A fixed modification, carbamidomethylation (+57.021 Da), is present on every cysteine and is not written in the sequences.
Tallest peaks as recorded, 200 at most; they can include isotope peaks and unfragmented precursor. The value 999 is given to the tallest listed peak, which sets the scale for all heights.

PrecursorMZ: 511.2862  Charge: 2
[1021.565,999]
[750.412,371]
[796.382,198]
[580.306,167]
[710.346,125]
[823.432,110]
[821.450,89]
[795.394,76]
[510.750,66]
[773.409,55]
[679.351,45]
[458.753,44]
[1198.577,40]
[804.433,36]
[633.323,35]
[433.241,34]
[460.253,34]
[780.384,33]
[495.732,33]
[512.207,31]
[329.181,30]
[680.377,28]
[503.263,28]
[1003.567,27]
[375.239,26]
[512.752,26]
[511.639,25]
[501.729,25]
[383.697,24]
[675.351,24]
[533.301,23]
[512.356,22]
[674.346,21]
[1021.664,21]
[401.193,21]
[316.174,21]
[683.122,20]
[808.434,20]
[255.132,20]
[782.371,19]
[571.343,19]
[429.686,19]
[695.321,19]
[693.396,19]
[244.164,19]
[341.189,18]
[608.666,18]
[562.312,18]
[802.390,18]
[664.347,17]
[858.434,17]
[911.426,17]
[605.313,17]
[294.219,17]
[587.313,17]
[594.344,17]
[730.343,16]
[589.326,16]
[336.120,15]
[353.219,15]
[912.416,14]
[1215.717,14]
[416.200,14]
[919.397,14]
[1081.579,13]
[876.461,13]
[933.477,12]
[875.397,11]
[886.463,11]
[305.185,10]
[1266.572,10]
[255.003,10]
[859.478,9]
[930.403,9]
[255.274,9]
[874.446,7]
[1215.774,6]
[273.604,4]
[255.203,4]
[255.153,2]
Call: K(+72.02)AGIFQSAK
How sure: 90%
Runners-up: none
Modifications: lactylation on K1
Molecular formula: C46H76N12O14
Calculated monoisotopic mass: 1020.5604 Da
Bond coverage: 7 of 8
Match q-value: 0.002
Source protein: Cytochrome c oxidase subunit 6C (Cox6c, Q9CPQ1)
Neutral mass: 1020.558 Da
Residues whose order the peaks leave open: A8-K9
Peak assignments: a2 = 244.164, b2-NH3 = 255.132, y3 = 305.185, b3 = 329.181, y4 = 433.241, y5 = 580.306, b5 = 589.326, y6 = 693.396, y7 = 750.412, b7 = 804.433, y8 = 821.450, b8-NH3 = 858.434, prec = 1021.565

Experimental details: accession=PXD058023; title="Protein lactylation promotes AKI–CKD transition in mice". The sample originates from Mus musculus. Sample details: material: kidney. Enzymatic digestion was performed using trypsin. Instrument of acquisition: timsTOF Pro. Processing: isotope clusters collapsed and converted to charge 1; other peaks left as measured.